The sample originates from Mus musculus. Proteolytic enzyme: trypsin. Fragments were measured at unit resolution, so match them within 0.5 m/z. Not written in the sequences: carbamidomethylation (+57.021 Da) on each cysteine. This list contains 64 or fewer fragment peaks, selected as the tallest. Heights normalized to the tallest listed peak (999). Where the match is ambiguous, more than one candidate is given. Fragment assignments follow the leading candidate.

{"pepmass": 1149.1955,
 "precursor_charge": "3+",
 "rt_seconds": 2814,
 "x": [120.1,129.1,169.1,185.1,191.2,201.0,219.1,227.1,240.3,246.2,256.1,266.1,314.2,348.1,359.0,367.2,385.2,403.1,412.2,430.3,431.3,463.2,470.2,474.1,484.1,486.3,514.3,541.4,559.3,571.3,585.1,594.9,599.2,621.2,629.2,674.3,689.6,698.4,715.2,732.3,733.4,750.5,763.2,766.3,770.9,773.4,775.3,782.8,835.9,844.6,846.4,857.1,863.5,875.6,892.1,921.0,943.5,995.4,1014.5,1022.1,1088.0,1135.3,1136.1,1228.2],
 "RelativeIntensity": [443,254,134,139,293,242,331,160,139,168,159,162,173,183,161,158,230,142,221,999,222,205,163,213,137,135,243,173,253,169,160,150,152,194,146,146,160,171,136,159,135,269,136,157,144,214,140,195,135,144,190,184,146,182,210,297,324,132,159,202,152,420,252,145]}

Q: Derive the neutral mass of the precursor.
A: 3444.565 Da, i.e. (m/z − 1.00728) × 3.

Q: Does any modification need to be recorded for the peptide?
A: None to report.

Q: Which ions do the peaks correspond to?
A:
ion	m/z
y2 +VK	246.2
y4 +PS	430.3
y5 +E	559.3
y7 +SE	775.3
y8 +A	846.4
y9 +P	943.5
y16 2+	835.9
y19 2+ +SRE	1022.1
y21 2+ +PE	1135.3
y23 2+ +SV	1228.2
y29 3+	995.4
b2 +FA	219.1
b3 +E	348.1
b4 +D	463.2
b6 +SA	621.2
y1-H2O	129.1
y4-H2O	412.2
b7-H2O	732.3
a2	191.2
F immonium	120.1
y4 M+1	431.3

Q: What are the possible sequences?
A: FAEDSAEAAVSVPESREPPQGCSTPASEEPSVK (99%)

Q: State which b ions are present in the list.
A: b2, b3, b4 and b6.

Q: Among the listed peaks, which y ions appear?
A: y2, y4, y5, y7, y8, y9, y16, y19, y21, y23 and y29.

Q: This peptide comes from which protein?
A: UPF0688 protein C1orf174 homolog (Q80WR5), residues 96 to 128 (not unique: other genes encoding it, 1).